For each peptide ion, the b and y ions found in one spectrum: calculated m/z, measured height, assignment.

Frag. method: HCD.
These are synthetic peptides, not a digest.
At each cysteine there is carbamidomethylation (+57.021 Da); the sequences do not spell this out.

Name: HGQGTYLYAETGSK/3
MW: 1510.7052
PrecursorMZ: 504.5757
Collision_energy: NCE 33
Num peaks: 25
147.113 69 y1
195.088 60 b2
234.145 104 y2
241.111 35 b5^2
291.166 200 y3
296.650 6 y6^2
322.643 12 b6^2
323.146 59 b3
378.182 70 y7^2
379.185 20 b7^2
380.168 68 b4
392.214 440 y4
434.724 9 y8^2
460.717 6 b8^2
481.215 353 b5
496.235 4 b9^2
521.257 350 y5
592.294 873 y6
644.279 984 b6
755.357 999 y7
757.363 430 b7
868.441 154 y8
920.426 38 b8
991.463 6 b9
1031.504 19 y9

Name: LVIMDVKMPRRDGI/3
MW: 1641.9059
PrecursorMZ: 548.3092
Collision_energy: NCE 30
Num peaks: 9
132.102 42 y1
189.123 19 y2
213.160 220 b2
326.244 30 b3
536.308 109 y9^2
593.822 143 y10^2
659.342 477 y11^2
715.884 999 y12^2
765.418 159 y13^2

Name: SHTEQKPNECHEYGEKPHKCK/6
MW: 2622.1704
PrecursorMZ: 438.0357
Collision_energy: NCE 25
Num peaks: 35
147.113 32 y1
218.123 136 y3^2
223.788 46 y5^3
225.098 999 b2
228.098 68 b4^2
286.652 39 y4^2
292.127 37 b5^2
307.143 183 y2
326.146 327 b3
335.179 381 y5^2
351.165 71 b9^3
356.175 80 b6^2
382.862 258 y9^3
399.226 164 y6^2
404.701 74 b7^2
425.877 73 y10^3
450.195 120 b11^3
455.188 411 b4
461.723 64 b8^2
463.747 93 y7^2
471.563 600 y11^3
492.258 333 y8^2
493.209 223 b12^3
524.906 399 y12^3
526.244 297 b9^2
567.921 132 y13^3
573.790 299 y9^2
583.247 241 b5
605.935 174 y14^3
606.259 200 b10^2
609.585 105 b15^3
638.286 478 y15^3
669.350 142 y5
674.789 86 b11^2
711.342 58 b6

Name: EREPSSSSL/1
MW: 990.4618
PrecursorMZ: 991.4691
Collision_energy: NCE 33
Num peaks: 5
286.151 456 b2
415.194 892 b3
577.283 811 y6
860.374 494 b8
862.427 999 y8

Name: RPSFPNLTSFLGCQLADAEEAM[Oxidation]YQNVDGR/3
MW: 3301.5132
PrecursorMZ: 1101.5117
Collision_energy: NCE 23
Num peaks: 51
175.119 129 y1
232.140 572 y2
254.161 143 b2
341.193 41 b3
347.167 999 y3
446.236 277 y4
488.262 296 b4
535.240 38 y9^2
560.279 729 y5
574.298 65 b10^2
630.840 157 b11^2
659.351 123 b12^2
664.283 54 y11^2
688.337 493 y6
699.357 87 b6
699.801 90 y12^2
739.366 73 b13^2
757.315 42 y13^2
792.833 61 y14^2
803.396 351 b14^2
812.441 281 b7
851.401 664 y7
859.938 797 b15^2
895.456 485 b16^2
913.489 274 b8
952.970 312 b17^2
988.488 330 b18^2
998.436 608 y8
1000.521 220 b9
1021.931 37 y18^2
1053.010 274 b19^2
1069.473 707 y9
1117.531 269 b20^2
1147.589 426 b10
1153.050 230 b21^2
1198.516 687 y10
1226.567 122 b22^2
1260.674 732 b11
1308.099 113 b23^2
1317.695 182 b12
1327.558 466 y11
1372.128 103 b24^2
1398.595 311 y12
1429.150 37 b25^2
1477.726 159 b13
1513.622 451 y13
1584.659 445 y14
1605.784 175 b14
1697.744 107 y15
1718.868 104 b15
1789.905 88 b16

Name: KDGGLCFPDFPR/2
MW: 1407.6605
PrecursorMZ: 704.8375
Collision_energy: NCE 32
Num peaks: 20
175.119 155 y1
244.129 176 b2
272.172 201 y2
301.151 57 b3
358.172 42 b4
419.240 999 y3
469.713 8 y7^2
471.256 112 b5
534.267 48 y4
631.320 599 y5
778.388 462 y6
875.408 10 b8
938.419 507 y7
990.435 269 b9
1051.503 118 y8
1108.524 114 y9
1137.503 48 b10
1165.546 521 y10
1234.556 9 b11
1280.573 581 y11

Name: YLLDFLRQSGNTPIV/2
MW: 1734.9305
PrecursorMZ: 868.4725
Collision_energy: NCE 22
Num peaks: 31
118.086 2 y1
231.170 16 y2
277.155 109 b2
328.223 999 y3
390.239 31 b3
429.271 190 y4
505.266 54 b4
543.314 16 y5
600.335 58 y6
652.334 48 b5
654.341 36 b11^2
673.857 6 y12^2
687.367 65 y7
704.865 319 b12^2
730.399 68 y13^2
753.391 175 b13^2
765.418 57 b6
786.941 26 y14^2
809.933 499 b14^2
815.426 37 y8
921.519 68 b7
971.527 94 y9
1049.578 76 b8
1084.611 49 y10
1136.610 103 b9
1193.631 44 b10
1231.679 32 y11
1307.674 136 b11
1346.706 49 y12
1408.722 580 b12
1459.790 30 y13